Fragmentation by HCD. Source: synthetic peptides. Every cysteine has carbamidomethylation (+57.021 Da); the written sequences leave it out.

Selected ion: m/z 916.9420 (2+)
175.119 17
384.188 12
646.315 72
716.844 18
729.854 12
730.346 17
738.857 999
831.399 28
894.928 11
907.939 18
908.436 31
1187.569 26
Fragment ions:
175.12,y1 +R
646.32,y6
738.86,y13^2
1187.57,b11
716.84,b14^2 +GST
384.19,y3-NH3
729.85,y13-H2O^2
730.35,y13-NH3^2
907.94,p-H2O^2
908.44,p-NH3^2
Call: LGADPRVYAEDGSTPER (confidence 90%)
Modified residues: none
Elemental formula: C77H121N23O29
Calculated monoisotopic mass: 1831.8701 Da
Precursor error: -0.3 ppm
Share of listed intensity explained: 97%
Backbone bonds with an ion: 4 of 16
Measured neutral mass: 1831.869 Da